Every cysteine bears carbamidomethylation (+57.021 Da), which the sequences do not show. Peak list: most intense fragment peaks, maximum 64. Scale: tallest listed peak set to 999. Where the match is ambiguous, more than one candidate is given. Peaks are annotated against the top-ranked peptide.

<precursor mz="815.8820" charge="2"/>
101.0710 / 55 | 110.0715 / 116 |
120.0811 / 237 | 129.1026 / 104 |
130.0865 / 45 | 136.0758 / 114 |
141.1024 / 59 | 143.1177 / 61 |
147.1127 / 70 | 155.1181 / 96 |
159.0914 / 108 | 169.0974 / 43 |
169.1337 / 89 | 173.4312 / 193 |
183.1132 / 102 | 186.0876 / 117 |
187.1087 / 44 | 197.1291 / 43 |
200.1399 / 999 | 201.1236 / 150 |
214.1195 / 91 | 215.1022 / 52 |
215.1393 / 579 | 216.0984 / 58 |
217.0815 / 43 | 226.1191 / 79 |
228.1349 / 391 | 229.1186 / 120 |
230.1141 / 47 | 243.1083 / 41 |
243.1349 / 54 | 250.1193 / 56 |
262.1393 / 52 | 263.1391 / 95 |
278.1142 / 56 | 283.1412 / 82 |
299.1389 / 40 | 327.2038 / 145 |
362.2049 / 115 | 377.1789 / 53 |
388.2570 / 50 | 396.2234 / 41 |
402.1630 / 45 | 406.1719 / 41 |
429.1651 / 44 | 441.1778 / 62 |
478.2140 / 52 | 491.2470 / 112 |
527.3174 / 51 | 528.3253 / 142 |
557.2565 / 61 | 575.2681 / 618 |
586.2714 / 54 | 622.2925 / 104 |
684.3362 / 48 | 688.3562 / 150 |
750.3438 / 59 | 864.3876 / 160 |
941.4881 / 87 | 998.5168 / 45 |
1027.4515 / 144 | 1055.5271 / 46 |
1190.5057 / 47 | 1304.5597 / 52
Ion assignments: 147.11 y_1 +K; 362.20 y_3 +NT; 491.25 y_4 +E; 622.29 y_5 +M; 750.34 y_6 +Q; 864.39 y_7 +N; 1027.45 y_8 +Y; 1190.51 y_9 +Y; 1304.56 y_10 +N; 228.13 b_2 +NI; 327.20 b_3 +V; 129.10 y_1-H2O; 130.09 y_1-NH3; 200.14 a_2; 406.17 internal-YNQ; 441.18 internal-NYY; 101.07 imm Q; 136.08 imm Y
Ranked matches: {"NIVNYYNQMENTK": 0.99}
Modified residues: none
Molecular formula: C70H107N19O24S
Calculated mass: 1629.7457 Da
Explained intensity: 38%
Bonds covered: 10 of 12
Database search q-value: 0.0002
Measured neutral mass: 1629.749 Da
Residues the ladder does not order: N1-I2, N11-T12

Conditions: The biological material was derived from Arabidopsis thaliana. Experimental condition: strain: T87 cell line; material: cultured cells; genotype: stably expressing 3xFLAG-10xHis-NRPE1 and GFP; extract: anti-FLAG affinity purified Pol V complex; medium: JPL3 medium. Peptides were generated by digestion with trypsin. The mass spectrometer used was Q Exactive, with HCD as the fragmentation method.